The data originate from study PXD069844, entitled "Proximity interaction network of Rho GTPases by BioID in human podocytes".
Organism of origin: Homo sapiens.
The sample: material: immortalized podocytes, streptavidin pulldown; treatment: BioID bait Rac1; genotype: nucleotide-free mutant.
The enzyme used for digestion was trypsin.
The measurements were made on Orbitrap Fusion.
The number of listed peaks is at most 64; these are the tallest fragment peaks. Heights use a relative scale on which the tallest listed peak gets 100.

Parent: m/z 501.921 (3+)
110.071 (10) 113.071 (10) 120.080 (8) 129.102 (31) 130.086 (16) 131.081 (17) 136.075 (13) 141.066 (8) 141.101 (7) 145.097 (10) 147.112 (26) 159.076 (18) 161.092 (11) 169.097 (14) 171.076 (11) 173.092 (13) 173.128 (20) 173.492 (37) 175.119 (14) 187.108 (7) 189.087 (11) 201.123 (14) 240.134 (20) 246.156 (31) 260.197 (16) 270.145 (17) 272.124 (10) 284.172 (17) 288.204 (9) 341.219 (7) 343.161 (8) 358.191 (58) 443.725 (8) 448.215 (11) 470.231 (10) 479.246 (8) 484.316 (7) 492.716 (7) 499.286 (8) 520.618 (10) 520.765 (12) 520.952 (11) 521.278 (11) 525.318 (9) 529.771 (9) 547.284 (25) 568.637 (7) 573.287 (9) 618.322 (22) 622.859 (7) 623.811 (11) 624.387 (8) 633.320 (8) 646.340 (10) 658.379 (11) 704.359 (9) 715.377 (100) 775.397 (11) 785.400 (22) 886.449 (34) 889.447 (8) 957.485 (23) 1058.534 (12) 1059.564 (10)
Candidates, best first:
1. GTVTSTATC[+58.0055]VQLHK, high, 99%
Modified residues: carboxymethylation on C9
Calculated monoisotopic mass: 1502.7399 Da
Bonds covered: 11 of 13
Precursor neutral mass: 1502.741 Da
Order not fixed by the main ion series: G1-T2, Q11-L12
Explained peaks:
| m/z | ion |
|---|---|
| 110.071 | immonium H |
| 129.102 | y1-H2O+ |
| 130.086 | y1-NH3+ |
| 131.081 | a2+ |
| 141.066 | b2-H2O+ |
| 147.112 | y1+ |
| 159.076 | b2+ |
| 240.134 | b3-H2O+ |
| 284.172 | y2+ |
| 341.219 | internal-VQL |
| 443.725 | y7++ |
| 479.246 | y8++ |
| 520.765 | y9-H2O++ |
| 525.318 | y4+ |
| 529.771 | y9++ |
| 573.287 | y10++ |
| 623.811 | y11++ |
| 624.387 | y5+ |
| 785.400 | y6+ |
| 886.449 | y7+ |
| 957.485 | y8+ |
| 1058.534 | y9+ |
Further peaks fit a co-eluting peptide: SSLPAVSDAR, charge 2, m/z 501.76; its peaks: y1+ 175.119, y2+ 246.156, y4+ 448.215, y5+ 547.284, y6+ 618.322, y7+ 715.377